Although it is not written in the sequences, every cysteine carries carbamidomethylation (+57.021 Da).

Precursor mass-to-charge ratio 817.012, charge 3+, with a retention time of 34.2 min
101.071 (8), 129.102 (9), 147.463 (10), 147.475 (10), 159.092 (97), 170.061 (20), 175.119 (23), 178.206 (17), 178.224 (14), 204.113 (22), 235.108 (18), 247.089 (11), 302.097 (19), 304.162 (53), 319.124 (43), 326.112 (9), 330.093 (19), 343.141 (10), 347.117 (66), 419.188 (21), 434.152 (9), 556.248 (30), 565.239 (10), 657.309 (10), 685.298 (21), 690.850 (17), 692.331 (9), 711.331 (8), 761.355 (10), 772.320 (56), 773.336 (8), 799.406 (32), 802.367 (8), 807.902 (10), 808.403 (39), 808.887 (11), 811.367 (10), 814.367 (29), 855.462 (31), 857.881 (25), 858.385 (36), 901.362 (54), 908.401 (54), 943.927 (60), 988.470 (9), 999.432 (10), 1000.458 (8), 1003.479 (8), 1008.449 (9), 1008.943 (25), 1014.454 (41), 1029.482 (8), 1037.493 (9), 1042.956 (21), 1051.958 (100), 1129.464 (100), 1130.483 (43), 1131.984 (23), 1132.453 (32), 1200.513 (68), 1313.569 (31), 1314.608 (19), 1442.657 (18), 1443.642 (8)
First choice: WCSEATSGQELADLESEHDER
Posterior probability: 0.99
Calculated mass: 2448.0136 Da; Matched intensity: 71%; Bond coverage: 19 of 20; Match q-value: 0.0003; Measured neutral mass: 2448.014 Da; Stretches of unproven order: G8-Q9
Annotation: y1 (175.119) | y2 (304.162) | y3 (419.188) | y4 (556.248) | y5 (685.298) | y5++ (343.141) | y6 (772.320) | y7 (901.362) | y8 (1014.454) | y9 (1129.464) | y9++ (565.239) | y10 (1200.513) | y11 (1313.569) | y11++ (657.309) | y12 (1442.657) | y14++ (814.367) | y15++ (857.881) | y16++ (908.401) | y17++ (943.927) | y18++ (1008.449) | y19++ (1051.958) | y20++ (1131.984) | b2 (347.117) | b3 (434.152) | y18-H2O++ (999.432) | y19-H2O++ (1042.956) | a2 (319.124) | imm Q (101.071) | imm W (159.092) | y6 13C (773.336) | y15++ 13C (858.385) | y9 13C (1130.483) | y12 13C (1443.642)

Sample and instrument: Experimental condition: run type: standard; material: synthetic tryptic peptide pool. Instrument: Orbitrap Fusion ETD; fragmentation: HCD. Source: synthetic peptides.